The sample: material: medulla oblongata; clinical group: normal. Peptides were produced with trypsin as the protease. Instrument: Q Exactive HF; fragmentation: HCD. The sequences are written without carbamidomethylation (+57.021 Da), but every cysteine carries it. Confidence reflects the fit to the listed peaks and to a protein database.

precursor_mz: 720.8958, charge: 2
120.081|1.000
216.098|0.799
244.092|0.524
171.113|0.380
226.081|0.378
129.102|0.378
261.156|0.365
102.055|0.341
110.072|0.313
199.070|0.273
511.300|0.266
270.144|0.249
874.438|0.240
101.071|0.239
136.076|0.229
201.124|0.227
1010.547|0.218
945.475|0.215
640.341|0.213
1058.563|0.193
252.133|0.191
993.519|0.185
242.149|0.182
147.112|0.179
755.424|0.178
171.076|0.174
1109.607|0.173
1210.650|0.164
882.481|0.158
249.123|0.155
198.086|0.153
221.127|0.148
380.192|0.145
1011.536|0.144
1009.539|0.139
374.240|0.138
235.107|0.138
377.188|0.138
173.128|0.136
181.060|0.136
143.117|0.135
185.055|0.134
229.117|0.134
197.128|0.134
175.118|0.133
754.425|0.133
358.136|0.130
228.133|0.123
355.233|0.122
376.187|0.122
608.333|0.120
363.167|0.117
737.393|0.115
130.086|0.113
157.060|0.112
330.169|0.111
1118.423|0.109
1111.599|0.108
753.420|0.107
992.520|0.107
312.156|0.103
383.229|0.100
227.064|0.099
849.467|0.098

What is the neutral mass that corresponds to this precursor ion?
The m/z less the proton mass (1.00728), all multiplied by 2, is 1439.777 Da.

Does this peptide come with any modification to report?
Nope.

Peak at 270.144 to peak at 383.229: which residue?
The residue mass of leucine or isoleucine (L/I) is 113.084, which matches the gap of 113.085.

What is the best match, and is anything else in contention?
1. PTALLAHEIGFGSK (prob. 0.99)

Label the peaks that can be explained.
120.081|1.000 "imm. F"
216.098|0.799 "?"
244.092|0.524 "?"
171.113|0.380 "a2"
226.081|0.378 "?"
129.102|0.378 "y1-H2O"
261.156|0.365 "?"
102.055|0.341 "imm. E"
110.072|0.313 "imm. H"
199.070|0.273 "?"
511.300|0.266 "?"
270.144|0.249 "b3"
874.438|0.240 "y8"
101.071|0.239 "?"
136.076|0.229 "?"
201.124|0.227 "?"
1010.547|0.218 "?"
945.475|0.215 "y9"
640.341|0.213 "?"
1058.563|0.193 "y10"
252.133|0.191 "b3-H2O"
993.519|0.185 "?"
242.149|0.182 "a3"
147.112|0.179 "y1"
755.424|0.178 "?"
171.076|0.174 "?"
1109.607|0.173 "?"
1210.650|0.164 "?"
882.481|0.158 "?"
249.123|0.155 "?"
198.086|0.153 "?"
221.127|0.148 "?"
380.192|0.145 "HEI internal"
1011.536|0.144 "?"
1009.539|0.139 "?"
374.240|0.138 "?"
235.107|0.138 "?"
377.188|0.138 "?"
173.128|0.136 "?"
181.060|0.136 "?"
143.117|0.135 "?"
185.055|0.134 "?"
229.117|0.134 "?"
197.128|0.134 "?"
175.118|0.133 "?"
754.425|0.133 "?"
358.136|0.130 "?"
228.133|0.123 "?"
355.233|0.122 "a4"
376.187|0.122 "?"
608.333|0.120 "y6"
363.167|0.117 "?"
737.393|0.115 "?"
130.086|0.113 "y1-NH3"
157.060|0.112 "?"
330.169|0.111 "?"
1118.423|0.109 "?"
1111.599|0.108 "?"
753.420|0.107 "?"
992.520|0.107 "?"
312.156|0.103 "?"
383.229|0.100 "b4"
227.064|0.099 "?"
849.467|0.098 "?"